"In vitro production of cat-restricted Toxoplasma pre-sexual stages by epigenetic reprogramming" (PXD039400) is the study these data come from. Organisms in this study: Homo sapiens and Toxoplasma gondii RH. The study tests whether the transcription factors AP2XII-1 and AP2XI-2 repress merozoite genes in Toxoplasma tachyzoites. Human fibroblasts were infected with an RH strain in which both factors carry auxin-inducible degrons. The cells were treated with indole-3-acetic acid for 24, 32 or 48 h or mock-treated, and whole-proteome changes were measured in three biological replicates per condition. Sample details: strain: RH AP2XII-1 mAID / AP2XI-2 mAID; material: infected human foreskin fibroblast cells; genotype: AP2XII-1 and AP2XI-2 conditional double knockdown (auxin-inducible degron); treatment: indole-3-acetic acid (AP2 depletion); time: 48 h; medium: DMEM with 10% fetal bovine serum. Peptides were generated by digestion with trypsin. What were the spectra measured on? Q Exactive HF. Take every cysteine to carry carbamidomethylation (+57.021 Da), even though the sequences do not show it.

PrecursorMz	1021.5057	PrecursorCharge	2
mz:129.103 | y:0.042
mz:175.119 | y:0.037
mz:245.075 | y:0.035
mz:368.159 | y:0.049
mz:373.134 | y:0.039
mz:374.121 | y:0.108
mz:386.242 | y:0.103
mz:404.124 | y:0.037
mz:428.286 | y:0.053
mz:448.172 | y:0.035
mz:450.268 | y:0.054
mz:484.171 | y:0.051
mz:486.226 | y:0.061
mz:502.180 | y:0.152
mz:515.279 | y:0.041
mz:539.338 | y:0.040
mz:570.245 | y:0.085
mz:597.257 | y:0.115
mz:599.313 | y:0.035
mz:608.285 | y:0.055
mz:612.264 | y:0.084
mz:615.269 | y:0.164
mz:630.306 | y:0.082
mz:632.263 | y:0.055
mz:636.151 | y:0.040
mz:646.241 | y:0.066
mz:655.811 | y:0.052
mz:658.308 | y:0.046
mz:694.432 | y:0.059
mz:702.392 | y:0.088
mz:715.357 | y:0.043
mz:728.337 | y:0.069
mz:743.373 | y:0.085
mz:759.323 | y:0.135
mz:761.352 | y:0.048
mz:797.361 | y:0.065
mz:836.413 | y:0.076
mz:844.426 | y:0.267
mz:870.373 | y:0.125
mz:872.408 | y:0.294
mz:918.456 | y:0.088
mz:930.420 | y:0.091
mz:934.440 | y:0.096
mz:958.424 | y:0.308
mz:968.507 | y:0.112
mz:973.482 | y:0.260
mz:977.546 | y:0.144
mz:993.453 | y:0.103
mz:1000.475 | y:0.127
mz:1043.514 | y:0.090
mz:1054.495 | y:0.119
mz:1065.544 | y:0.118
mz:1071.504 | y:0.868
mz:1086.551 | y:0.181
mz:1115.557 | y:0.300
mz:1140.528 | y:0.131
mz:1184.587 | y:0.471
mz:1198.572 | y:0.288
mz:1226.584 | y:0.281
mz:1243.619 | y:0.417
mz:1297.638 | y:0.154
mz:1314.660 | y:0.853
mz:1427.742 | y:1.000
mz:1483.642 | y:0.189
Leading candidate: GADEEILAQFCNSHLLPK, 90%
Elemental formula: C89H140N24O29S
Theoretical neutral mass: 2040.9939 Da
Precursor mass error: +1.5 ppm
Explained intensity: 39%
Bond coverage: 8 of 17
Source protein: HEAT repeat-containing protein (BN1205_037700, A0A0F7V611)
Species: Toxoplasma gondii
Residues whose order the peaks leave open: G1-E4, C11-N12, S13-K18
Annotated peaks:
ion	m/z
y6	694.432
y8	968.507
y9	1115.557
y10	1243.619
y11	1314.660
y12	1427.742
b4	373.134
b5	502.180
b6	615.269
b7	728.337
y1-H2O	129.103
y10-NH3	1226.584
y11-NH3	1297.638
b5-H2O	484.171
b6-H2O	597.257
internal DEE	374.121